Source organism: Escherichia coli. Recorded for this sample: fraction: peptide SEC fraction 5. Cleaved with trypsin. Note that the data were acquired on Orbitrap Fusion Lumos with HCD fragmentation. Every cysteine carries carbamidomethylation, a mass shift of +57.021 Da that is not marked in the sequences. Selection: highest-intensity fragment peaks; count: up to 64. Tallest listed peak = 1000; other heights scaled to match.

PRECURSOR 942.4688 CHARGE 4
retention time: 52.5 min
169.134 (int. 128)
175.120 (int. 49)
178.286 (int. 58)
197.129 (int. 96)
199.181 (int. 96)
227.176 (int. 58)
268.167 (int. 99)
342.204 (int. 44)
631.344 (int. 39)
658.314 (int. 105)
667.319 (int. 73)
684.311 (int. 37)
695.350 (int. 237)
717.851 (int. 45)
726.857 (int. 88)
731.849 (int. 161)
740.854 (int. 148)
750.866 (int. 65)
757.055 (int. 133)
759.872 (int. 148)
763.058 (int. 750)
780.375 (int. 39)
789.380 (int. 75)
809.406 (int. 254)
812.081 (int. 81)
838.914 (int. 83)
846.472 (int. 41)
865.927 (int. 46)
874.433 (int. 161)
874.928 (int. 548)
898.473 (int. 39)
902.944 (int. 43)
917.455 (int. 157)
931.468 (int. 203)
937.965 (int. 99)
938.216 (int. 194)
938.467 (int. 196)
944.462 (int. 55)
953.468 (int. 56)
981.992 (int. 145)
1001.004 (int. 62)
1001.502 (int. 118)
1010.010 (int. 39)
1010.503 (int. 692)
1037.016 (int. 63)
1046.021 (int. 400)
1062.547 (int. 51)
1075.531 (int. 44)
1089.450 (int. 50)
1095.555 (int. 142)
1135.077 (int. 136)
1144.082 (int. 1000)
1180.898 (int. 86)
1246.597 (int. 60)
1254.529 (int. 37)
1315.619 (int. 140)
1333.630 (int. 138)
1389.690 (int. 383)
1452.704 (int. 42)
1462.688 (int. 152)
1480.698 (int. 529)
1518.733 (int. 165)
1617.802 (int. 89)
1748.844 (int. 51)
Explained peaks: 175.12 = y1, 631.34 = y5, 846.47 = y7, 1062.55 = y9, 1389.69 = y12, 695.35 = y12 2+, 1518.73 = y13, 759.87 = y13 2+, 1617.80 = y14, 809.41 = y14 2+, 1748.84 = y15, 874.93 = y15 2+, 931.47 = y16 2+, 981.99 = y17 2+, 1010.50 = y18 2+, 1046.02 = y19 2+, 1095.56 = y20 2+, 1144.08 = y21 2+, 763.06 = y21 3+, 812.08 = y22 3+, 1180.90 = y32 3+, 227.18 = b2, 342.20 = b3, 917.46 = b8, 1246.60 = b11, 1333.63 = b12, 667.32 = b12 2+, 1480.70 = b13, 740.85 = b13 2+, 789.38 = b14 2+, 838.91 = b15 2+, 874.43 = b16 2+, 902.94 = b17 2+, 953.47 = b18 2+, 1010.01 = b19 2+, 1075.53 = b20 2+, 750.87 = y13-H2O 2+, 865.93 = y15-H2O 2+, 1001.50 = y18-H2O 2+, 1037.02 = y19-H2O 2+, 1135.08 = y21-H2O 2+, 1452.70 = y27-NH3 2+, 1315.62 = b12-H2O, 658.31 = b12-H2O 2+, 1462.69 = b13-H2O, 731.85 = b13-H2O 2+, 780.38 = b14-H2O 2+, 944.46 = b18-H2O 2+, 1001.00 = b19-H2O 2+, 199.18 = a2, 937.97 = precursor-H2O 4+, 938.22 = precursor-NH3 4+, 169.13 = internal-PV-CO, 197.13 = internal-PV, 268.17 = internal-PVA, 938.47 = precursor-NH3 4+ M+1
Call: LIDYGFHAPTMSFPVAGTLMVEPTESESKVELDR
Probability: 0.99
PTMs: none
Backbone bonds with an ion: 19 of 33
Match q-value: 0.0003
From protein: Glycine dehydrogenase (decarboxylating) (gcvP, Q8XD33)
Order not fixed by the main ion series: Y4-A8, P9-M11, P23-E25, S26-E27, S28-K29, V30-D33